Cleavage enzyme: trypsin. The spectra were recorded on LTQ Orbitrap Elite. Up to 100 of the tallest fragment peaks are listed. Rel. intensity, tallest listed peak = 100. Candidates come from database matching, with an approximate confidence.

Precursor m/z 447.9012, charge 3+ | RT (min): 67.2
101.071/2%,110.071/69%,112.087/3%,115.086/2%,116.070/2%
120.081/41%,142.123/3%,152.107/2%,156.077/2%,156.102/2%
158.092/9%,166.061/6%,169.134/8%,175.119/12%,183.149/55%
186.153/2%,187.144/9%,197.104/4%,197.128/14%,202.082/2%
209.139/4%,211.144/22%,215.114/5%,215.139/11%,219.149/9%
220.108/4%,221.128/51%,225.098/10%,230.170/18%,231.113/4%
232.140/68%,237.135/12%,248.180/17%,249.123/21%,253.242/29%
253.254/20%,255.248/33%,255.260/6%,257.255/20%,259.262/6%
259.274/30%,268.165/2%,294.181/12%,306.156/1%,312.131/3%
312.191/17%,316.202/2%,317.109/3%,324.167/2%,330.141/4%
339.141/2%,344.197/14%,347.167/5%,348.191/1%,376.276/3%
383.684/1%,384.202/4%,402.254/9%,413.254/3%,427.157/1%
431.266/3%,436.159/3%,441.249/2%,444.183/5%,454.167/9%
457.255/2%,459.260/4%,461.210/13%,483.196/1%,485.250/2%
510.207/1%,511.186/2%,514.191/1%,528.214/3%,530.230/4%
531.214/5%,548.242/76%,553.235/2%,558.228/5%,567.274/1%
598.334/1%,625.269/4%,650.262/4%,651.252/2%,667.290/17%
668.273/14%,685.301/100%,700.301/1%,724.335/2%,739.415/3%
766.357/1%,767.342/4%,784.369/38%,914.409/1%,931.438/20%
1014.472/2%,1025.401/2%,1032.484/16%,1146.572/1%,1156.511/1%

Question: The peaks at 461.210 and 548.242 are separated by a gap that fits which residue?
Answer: Gap of 87.032 observed, consistent with residue mass 87.032 for serine (S).

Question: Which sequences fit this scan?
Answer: VPLTFVHSNDGR (confidence 0.99)

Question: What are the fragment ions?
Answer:
685.301	y6
548.242	y5
110.071	H immonium
232.140	y2
183.149	int(PL-CO)
221.128	int(TF-CO)
120.081	F immonium
784.369	y7
211.144	int(PL)
249.123	int(TF)
931.438	y8
667.290	y6-H2O
312.191	int(PLT)
1032.484	y9
197.128	b2
668.273	y6-NH3
461.210	y4
294.181	int(PLT-H2O)
237.135	int(VH)
175.119	y1
215.139	int(LT)
225.098	int(HS)
158.092	y1-NH3
454.167	int(HSND)
187.144	int(LT-CO)
169.134	a2
531.214	y5-NH3
444.183	y4-NH3
215.114	y2-NH3
347.167	y3
197.104	int(HS-CO)
767.342	y7-NH3
330.141	y3-NH3
384.202	int(FVH)
231.113	int(TF-H2O)
209.139	int(VH-CO)
530.230	y5-H2O
459.260	int(PLTF)
112.087	R-NH3 immonium
317.109	int(SND)
1014.472	y9-H2O
202.082	int(SN)
441.249	b8²⁺
339.141	int(HSN)
324.167	int(VHS)
485.250	int(TFVH)
914.409	y8-NH3
383.684	y7-H2O²⁺
348.191	int(TFV)
766.357	y7-H2O
306.156	int(VHS-H2O)